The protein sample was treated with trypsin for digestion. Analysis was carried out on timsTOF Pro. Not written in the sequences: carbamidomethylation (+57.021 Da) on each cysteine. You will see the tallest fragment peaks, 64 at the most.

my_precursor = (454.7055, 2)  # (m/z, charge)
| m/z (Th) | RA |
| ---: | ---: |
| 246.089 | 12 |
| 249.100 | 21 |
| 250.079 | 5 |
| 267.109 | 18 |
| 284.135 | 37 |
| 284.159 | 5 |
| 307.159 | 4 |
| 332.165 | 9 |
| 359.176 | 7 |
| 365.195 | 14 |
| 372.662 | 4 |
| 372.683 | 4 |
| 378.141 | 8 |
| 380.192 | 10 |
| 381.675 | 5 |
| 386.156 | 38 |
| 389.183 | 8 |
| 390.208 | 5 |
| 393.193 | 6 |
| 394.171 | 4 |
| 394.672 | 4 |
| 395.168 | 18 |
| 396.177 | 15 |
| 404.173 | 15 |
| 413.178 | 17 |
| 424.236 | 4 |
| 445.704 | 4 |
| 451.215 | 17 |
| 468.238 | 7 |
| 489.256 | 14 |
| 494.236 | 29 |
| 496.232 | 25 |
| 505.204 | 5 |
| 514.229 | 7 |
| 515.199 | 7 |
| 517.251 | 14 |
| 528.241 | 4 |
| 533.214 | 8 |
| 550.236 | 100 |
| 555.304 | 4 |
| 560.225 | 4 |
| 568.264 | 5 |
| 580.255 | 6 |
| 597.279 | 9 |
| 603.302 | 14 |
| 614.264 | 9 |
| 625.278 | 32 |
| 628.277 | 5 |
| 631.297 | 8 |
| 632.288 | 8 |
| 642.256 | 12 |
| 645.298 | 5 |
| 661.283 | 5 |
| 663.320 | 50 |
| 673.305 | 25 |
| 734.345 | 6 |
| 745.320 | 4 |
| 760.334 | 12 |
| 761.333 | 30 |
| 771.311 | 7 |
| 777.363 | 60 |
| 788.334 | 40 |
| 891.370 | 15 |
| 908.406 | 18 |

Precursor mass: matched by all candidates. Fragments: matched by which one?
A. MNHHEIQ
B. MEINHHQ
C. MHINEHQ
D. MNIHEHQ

D, namely MNIHEHQ.

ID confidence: 0.99
Assigned peaks:
246.09: b2
267.11: y2-NH3
284.14: y2
332.17: y5++
359.18: b3
365.20: int. NIH
372.66: b6-H2O++
380.19: int. IHE
381.68: b6++
389.18: y6++
395.17: y3-H2O
413.18: y3
445.70: parent-H2O++
468.24: a4
494.24: int. NIHE
496.23: b4
517.25: int. IHEH
533.21: y4-NH3
550.24: y4
597.28: a5
625.28: b5
663.32: y5
760.33: y6-NH3
777.36: y6
908.41: parent